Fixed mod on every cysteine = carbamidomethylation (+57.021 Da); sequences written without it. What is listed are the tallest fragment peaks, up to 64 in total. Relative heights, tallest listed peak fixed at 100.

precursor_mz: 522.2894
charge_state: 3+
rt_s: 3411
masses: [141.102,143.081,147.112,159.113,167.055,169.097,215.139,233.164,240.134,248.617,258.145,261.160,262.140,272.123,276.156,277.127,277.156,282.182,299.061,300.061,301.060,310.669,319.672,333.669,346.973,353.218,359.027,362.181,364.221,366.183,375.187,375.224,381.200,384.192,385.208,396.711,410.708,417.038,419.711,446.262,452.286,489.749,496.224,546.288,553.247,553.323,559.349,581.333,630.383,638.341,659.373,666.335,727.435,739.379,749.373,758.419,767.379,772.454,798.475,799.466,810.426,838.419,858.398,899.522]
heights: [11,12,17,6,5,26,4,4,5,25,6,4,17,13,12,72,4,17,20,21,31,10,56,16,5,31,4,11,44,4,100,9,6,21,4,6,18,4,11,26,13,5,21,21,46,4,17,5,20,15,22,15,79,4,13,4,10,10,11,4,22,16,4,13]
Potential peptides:
  RSHDGLTAPAIAVEK (0.90)
Modified residues: none | Theoretical neutral mass: 1563.8369 Da | Organism: Bdellovibrio bacteriovorus | Residues whose order the peaks leave open: R1-H3
What each peak is:
147.112 → y1
276.156 → y2
375.224 → y3
446.262 → y4
559.349 → y5
630.383 → y6
727.435 → y7
364.221 → y7^2
798.475 → y8
899.522 → y9
381.200 → b3
496.224 → b4
248.617 → b4^2
553.247 → b5
277.127 → b5^2
666.335 → b6
333.669 → b6^2
767.379 → b7
384.192 → b7^2
838.419 → b8
419.711 → b8^2
258.145 → y2-H2O
749.373 → b7-H2O
375.187 → b7-H2O^2
410.708 → b8-H2O^2
638.341 → a6
810.426 → a8
141.102 → int AP-CO
169.097 → int AP
215.139 → int LT
240.134 → int APA
282.182 → int PAI
353.218 → int APAI
452.286 → int PAIAV
581.333 → int PAIAVE

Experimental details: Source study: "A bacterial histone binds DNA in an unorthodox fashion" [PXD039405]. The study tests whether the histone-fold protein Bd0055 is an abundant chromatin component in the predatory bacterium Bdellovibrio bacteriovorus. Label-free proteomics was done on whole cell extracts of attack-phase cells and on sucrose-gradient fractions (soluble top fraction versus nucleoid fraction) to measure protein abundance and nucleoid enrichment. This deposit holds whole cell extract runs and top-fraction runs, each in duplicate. Sample details: organism: Bdellovibrio bacteriovorus; material: cells; extract: whole cell extract; method: Q Exactive, HCD, 120 min gradient. The protein sample was treated with trypsin for digestion. Fragmentation method: HCD.